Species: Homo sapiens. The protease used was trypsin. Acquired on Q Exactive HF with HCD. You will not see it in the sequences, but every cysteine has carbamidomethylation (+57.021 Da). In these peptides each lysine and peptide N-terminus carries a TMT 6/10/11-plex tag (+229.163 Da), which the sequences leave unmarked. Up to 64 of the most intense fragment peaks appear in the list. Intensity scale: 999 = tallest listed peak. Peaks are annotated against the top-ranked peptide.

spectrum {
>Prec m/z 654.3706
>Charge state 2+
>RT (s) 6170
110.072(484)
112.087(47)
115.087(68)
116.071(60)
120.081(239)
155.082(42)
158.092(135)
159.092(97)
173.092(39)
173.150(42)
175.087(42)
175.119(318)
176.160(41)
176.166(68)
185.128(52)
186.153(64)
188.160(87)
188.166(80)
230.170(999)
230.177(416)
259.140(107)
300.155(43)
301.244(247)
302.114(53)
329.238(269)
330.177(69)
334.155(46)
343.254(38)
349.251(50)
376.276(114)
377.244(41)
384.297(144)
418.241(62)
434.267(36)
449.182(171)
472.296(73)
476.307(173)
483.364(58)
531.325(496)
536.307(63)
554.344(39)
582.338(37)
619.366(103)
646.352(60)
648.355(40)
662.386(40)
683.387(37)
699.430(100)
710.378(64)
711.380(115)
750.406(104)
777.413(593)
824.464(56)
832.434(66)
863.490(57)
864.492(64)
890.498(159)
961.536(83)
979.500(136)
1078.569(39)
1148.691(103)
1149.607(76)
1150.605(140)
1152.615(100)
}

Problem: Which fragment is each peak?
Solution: y1 +R (175.12); y4 +AAT (418.24); y5 +L (531.33); y6 +D (646.35); y7 +W (832.43); y8 +F (979.50); b1 +V (329.24); b2 +F (476.31); b3 +W (662.39); b4 +D (777.41); b5 +L (890.50); b6 +A (961.54); y1-NH3 (158.09); y2-NH3 (259.14); y3-NH3 (330.18); a1 (301.24); int AT-H2O (155.08); int AT (173.09); int LA (185.13); int DLA (300.16); int WD (302.11); int FW (334.16); int FWD (449.18); R-NH3 immonium (112.09); F immonium (120.08); W immonium (159.09); whole tag (230.17)

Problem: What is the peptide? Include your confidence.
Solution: VFWDLAATR (99%)

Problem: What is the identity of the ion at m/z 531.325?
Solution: Peak at m/z 531.325, assigned y5: the last 5 residues (LAATR), charge 1+.

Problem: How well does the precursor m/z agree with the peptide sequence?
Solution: The theoretical m/z is 654.3691, which gives an error of +2.3 ppm.